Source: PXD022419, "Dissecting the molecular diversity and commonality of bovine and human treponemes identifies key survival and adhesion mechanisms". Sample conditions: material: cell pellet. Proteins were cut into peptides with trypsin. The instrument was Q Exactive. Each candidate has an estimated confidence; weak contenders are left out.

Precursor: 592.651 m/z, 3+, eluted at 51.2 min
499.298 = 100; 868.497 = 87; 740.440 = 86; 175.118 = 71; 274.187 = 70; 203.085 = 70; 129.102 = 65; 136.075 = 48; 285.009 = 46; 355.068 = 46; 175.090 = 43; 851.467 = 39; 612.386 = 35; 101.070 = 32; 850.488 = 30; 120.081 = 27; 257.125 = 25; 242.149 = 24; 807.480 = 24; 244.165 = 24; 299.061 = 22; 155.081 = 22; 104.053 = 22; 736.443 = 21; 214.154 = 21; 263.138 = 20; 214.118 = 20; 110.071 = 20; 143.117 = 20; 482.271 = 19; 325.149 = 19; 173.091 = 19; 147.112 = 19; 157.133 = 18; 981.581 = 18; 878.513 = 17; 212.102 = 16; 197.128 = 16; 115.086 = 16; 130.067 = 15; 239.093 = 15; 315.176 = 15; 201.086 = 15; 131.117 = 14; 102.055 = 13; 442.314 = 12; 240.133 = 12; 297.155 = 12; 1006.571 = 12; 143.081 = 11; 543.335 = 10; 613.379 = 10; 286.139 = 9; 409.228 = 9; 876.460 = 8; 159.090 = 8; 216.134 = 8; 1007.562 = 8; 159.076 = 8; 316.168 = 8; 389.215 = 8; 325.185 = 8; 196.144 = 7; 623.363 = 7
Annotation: 102.055: a1+ | 110.071: Imm-H | 173.091: a2+ | 175.118: y1+ | 201.086: b2+ | 325.149: b4-H2O+ | 409.228: y3+ | 623.363: y5+ | 736.443: y6+ | 807.480: y7+ | 878.513: y8+ | 1006.571: y10+
Proposed sequence: EAAAAAVDAGAAALTIHPR
Assignment confidence: 90%
PTMs: none
Theoretical neutral mass: 1774.9326 Da
Explained intensity: 15%
Cleavages seen: 8 of 18
Protein match: tRNA-dihydrouridine synthase (HMPREF9195_02369, A0AA87NPR3)
Residues: 175-193
Residues whose order the peaks leave open: E1-A2, A3-A9, G10-A11, T15-I16, H17-P18
Probably mixed in: MAIQQLPNIR, 2+, precursor 592.33. Ions: 203.085: b2+ | 316.168: b3+ | 499.298: y4+ | 740.440: y6+ | 868.497: y7+ | 981.581: y8+